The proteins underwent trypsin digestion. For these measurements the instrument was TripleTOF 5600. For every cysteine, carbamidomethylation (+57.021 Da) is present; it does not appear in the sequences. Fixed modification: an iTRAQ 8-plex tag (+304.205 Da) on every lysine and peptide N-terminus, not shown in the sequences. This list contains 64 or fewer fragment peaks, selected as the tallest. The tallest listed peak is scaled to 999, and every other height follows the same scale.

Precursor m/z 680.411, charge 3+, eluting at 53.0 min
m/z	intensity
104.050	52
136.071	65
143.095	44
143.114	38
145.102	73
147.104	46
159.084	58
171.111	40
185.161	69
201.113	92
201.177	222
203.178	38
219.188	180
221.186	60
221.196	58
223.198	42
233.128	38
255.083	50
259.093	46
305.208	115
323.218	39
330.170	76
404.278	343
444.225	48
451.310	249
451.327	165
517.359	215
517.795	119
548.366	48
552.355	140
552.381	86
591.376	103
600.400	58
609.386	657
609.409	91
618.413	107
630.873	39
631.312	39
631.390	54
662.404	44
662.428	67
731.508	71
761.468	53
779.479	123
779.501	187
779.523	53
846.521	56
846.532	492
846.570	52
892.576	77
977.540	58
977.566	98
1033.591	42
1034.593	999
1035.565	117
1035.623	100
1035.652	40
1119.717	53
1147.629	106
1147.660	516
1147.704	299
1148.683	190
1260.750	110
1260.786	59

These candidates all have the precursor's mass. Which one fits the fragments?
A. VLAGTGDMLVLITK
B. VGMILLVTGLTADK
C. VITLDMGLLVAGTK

Answer: C
Matched b and y ion counts: 3 for A, 2 for B and 13 for C.

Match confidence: 99%
Ion assignments:
- 1034.59: b7
- 609.39: y3
- 1147.66: b8
- 404.28: b1
- 451.31: y1
- 517.36: b2
- 779.50: y5
- 1260.75: b9
- 618.41: b3
- 591.38: y3-H2O
- 977.57: b6
- 892.58: y6
- 731.51: b4
- 600.40: b3-H2O
- 846.52: b5
- 761.47: y5-H2O
- 104.05: Imm-M
- 662.40: y4-H2O
- 171.11: internal-GL